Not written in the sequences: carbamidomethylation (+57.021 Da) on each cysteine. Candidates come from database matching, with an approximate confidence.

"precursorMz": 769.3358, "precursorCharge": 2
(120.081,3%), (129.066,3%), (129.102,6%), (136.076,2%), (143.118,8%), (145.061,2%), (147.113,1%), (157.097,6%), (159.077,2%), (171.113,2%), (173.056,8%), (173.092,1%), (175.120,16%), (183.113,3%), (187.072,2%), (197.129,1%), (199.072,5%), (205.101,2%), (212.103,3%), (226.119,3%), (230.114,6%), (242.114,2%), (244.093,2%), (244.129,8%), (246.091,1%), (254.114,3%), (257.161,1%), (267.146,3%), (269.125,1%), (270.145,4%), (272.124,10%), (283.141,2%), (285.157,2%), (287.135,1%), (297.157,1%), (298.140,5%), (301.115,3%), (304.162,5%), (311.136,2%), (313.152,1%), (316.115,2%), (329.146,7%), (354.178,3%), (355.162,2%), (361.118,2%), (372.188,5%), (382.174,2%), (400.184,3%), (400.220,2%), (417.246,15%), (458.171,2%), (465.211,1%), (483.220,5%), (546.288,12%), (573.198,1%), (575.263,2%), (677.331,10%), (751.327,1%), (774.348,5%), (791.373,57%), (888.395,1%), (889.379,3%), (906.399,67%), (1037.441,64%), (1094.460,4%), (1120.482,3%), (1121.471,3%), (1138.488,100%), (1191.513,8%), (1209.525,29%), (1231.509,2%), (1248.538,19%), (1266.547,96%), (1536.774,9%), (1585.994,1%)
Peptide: DGVGATMDNMELER
Chance of being right: 0.99
Other contenders: none
Mods: none
Molecular formula: C60H100N18O25S2
Calculated monoisotopic mass: 1536.6548 Da
Matched intensity: 86%
Bonds covered: 12 of 13
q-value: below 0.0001
Peaks accounted for:
129.066 → internal GA
129.102 → internal GV-CO
145.061 → a2
157.097 → internal GV
173.056 → b2
173.092 → internal AT
175.120 → y1
212.103 → internal GAT-H2O
230.114 → internal GAT
244.129 → a3
246.091 → internal NM
254.114 → b3-H2O
272.124 → b3
285.157 → internal GVGA
287.135 → y2-NH3
304.162 → y2
311.136 → b4-H2O
329.146 → b4
361.118 → internal MDN
372.188 → a5
382.174 → b5-H2O
400.184 → b5
400.220 → y3-NH3
417.246 → y3
483.220 → b6-H2O
546.288 → y4
677.331 → y5
774.348 → y6-NH3
791.373 → y6
888.395 → y7-H2O
889.379 → y7-NH3
906.399 → y7
1037.441 → y8
1120.482 → y9-H2O
1121.471 → y9-NH3
1138.488 → y9
1191.513 → y10-H2O
1209.525 → y10
1248.538 → y11-H2O
1266.547 → y11

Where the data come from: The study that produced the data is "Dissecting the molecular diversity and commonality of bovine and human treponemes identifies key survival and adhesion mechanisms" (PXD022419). Peptides were generated by digestion with trypsin. Run on Q Exactive.